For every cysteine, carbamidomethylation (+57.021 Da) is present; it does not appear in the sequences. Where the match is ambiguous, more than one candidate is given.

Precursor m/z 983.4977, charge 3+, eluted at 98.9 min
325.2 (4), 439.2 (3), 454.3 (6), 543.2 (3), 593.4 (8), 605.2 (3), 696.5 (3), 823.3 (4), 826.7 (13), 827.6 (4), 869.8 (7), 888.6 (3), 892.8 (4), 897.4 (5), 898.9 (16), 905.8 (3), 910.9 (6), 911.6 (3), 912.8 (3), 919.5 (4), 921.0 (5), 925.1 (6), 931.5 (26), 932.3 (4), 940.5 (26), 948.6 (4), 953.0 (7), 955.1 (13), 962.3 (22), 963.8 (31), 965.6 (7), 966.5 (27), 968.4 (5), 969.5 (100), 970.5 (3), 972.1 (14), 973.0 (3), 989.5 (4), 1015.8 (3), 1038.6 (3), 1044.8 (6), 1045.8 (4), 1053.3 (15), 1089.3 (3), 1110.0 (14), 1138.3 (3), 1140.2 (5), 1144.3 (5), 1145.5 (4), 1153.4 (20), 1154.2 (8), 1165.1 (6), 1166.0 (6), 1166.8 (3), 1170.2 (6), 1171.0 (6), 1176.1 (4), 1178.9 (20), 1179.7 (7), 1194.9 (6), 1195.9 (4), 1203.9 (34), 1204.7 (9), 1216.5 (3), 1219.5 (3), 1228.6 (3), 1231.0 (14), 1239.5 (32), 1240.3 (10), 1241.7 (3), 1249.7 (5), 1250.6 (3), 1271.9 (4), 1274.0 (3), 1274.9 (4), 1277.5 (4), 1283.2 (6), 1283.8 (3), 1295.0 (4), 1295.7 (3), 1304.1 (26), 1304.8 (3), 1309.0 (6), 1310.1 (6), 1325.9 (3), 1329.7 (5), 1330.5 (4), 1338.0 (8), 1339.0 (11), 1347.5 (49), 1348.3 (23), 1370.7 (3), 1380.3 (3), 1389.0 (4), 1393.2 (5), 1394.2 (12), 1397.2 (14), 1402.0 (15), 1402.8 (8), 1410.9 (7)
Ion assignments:
y_5	593.4
y_7	919.5
y_10	1249.7
y_18²⁺	1053.3
y_19²⁺	1110.0
y_20²⁺	1153.4
y_21²⁺	1203.9
y_22²⁺	1239.5
y_22³⁺	826.7
y_23²⁺	1304.1
y_24²⁺	1347.5
y_24³⁺	898.9
y_25³⁺	931.5
b_5	543.2
b_21²⁺	1178.9
b_25²⁺	1402.0
b_3-H2O	325.2
b_4-H2O	454.3
y_10 13C	1250.6
Sequence: [Carbamyl]-LVSEATSLQGVTRTNVSSRYYPYGEK
Estimated confidence: 0.85
Calculated mass: 2947.4676 Da | Precursor mass error: +1.3 ppm | Intensity explained: 33% | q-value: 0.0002 | Neutral mass: 2947.471 Da | Order not shown by the fragments: Q9-V16, S17-R19, P22-E25

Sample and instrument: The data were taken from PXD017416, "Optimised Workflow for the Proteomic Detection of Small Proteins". The sample was obtained from Bacillus subtilis subsp. subtilis str. 168. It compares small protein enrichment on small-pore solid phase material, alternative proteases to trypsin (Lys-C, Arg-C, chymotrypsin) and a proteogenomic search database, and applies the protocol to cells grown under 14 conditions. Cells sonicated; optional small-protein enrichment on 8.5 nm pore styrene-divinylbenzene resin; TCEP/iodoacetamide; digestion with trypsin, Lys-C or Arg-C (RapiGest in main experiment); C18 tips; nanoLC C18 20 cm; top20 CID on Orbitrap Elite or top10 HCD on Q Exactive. Recorded for this sample: strain: 168 trp+; material: cells; extract: Lys-C digest; method: LTQ Orbitrap Elite, CID. The protease used was trypsin. Fragmentation was carried out by CID. Low-resolution MS/MS; allow 0.5 m/z on fragment masses.